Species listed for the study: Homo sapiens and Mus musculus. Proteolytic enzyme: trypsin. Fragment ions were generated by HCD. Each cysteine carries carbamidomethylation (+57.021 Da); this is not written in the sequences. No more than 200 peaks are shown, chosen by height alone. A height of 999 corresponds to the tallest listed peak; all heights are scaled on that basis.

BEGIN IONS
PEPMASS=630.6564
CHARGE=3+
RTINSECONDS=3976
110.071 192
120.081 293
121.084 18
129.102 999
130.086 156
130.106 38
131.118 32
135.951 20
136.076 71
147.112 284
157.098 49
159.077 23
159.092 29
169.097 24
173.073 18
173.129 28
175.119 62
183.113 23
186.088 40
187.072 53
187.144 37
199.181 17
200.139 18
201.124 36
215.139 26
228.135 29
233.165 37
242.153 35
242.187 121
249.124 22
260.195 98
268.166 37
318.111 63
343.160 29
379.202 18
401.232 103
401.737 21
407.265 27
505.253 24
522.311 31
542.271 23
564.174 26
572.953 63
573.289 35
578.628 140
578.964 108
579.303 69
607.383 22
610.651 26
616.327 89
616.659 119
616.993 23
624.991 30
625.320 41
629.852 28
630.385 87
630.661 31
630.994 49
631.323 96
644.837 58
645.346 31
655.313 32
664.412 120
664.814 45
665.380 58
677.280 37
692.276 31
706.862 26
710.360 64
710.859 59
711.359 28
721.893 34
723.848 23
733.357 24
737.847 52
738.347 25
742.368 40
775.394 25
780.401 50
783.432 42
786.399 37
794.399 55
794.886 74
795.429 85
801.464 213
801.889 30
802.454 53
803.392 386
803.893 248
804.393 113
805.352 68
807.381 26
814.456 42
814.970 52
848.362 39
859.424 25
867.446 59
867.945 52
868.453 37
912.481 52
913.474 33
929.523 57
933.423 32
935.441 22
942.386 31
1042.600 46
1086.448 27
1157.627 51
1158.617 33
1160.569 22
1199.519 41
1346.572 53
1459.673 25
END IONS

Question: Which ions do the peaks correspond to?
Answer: 147.112 is y1 +K; 260.195 is y2 +L; 407.265 is y3 +F; 607.383 is y5 +SL; 664.412 is y6 +G; 801.464 is y7 +H; 401.232 is y7^2; 929.523 is y8 +Q; 1042.600 is y9 +L; 1157.627 is y10 +D; 644.837 is y11^2 +M; 710.360 is y12^2 +M; 803.392 is y14^2 +GE; 867.446 is y15^2 +K; 578.628 is y15^3; 157.098 is b1 +[Carbamyl]-L; 848.362 is b7; 742.368 is b13^2; 130.086 is y1-17; 242.187 is y2-18; 912.481 is y8-17; 794.399 is y14-18^2; 794.886 is y14-17^2; 268.166 is b2-17; 733.357 is b13-18^2; 807.381 is b14-17^2; 129.102 is a1; 624.991 is p-17^3; 630.661 is p^3; 159.077 is int. GE-28; 173.129 is int. SL-28; 183.113 is int. SL-18; 187.072 is int. GE; 201.124 is int. SL; 318.111 is int. GEM; 110.071 is immonium H; 120.081 is immonium F; 121.084 is immonium F isotope; 130.106 is a1 isotope; 401.737 is y7^2 isotope; 578.964 is y15^3 isotope; 579.303 is y15^3 2nd isotope; 625.320 is p-17^3 isotope; 630.994 is p^3 isotope; 631.323 is p^3 2nd isotope; 710.859 is y12^2 isotope; 711.359 is y12^2 2nd isotope; 803.893 is y14^2 isotope; 804.393 is y14^2 2nd isotope; 867.945 is y15^2 isotope; 868.453 is y15^2 2nd isotope

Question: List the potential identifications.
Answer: [Carbamyl]-LKGEMMDLQHGSLFLK
Estimated probability: 90%